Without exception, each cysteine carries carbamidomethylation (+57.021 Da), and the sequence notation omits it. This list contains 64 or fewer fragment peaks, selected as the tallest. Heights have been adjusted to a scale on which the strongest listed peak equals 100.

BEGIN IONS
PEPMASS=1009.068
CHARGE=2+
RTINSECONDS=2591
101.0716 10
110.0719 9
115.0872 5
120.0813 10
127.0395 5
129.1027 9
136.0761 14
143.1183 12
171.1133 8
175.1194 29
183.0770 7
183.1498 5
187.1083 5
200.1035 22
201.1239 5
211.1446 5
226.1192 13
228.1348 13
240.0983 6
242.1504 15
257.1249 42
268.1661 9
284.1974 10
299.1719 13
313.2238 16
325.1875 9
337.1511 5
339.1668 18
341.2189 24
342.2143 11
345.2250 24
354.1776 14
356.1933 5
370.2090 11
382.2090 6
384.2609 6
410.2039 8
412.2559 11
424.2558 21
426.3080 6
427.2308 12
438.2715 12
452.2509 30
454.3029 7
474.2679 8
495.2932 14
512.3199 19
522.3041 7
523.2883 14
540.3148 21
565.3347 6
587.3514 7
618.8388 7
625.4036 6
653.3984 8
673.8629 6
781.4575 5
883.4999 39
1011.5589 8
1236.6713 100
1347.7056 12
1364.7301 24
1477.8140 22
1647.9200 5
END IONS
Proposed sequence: AQGLGIIQPQQPAQLEGIR - secure, 99%
Modifications: none
Elemental formula: C88H149N27O27
Matched intensity: 73%
Neutral mass: 2016.121 Da
Fragment assignments: 101.0716: Q immonium, 143.1183: int(GL-CO), 171.1133: int(GL), 175.1194: y1, 183.0770: b2-NH3, 200.1035: b2, 226.1192: int(QP), 228.1348: int(GLG), 240.0983: b3-NH3, 242.1504: int(IQ), 257.1249: b3, 284.1974: int(LGI), 299.1719: int(QGL), 341.2189: int(GLGI), 342.2143: a4, 345.2250: y3, 354.1776: int(QPQ), 356.1933: int(QGLG), 370.2090: b4, 410.2039: b5-NH3, 412.2559: int(GIIQ), 427.2308: b5, 474.2679: y4, 512.3199: a6, 522.3041: b6-H2O, 523.2883: b6-NH3, 540.3148: b6, 587.3514: y5, 618.8388: y11^2+, 625.4036: a7, 653.3984: b7, 673.8629: y12-H2O^2+, 781.4575: b8, 883.4999: y8, 1011.5589: y9, 1236.6713: y11, 1347.7056: y12-NH3, 1364.7301: y12, 1477.8140: y13, 1647.9200: y15

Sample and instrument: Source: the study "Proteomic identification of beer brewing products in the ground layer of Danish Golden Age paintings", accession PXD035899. Sample conditions: material: painting ground layer (canvas). Digestion of the proteins employed trypsin. The peptide ions were fragmented by HCD; the mass spectrometer was Q Exactive HF.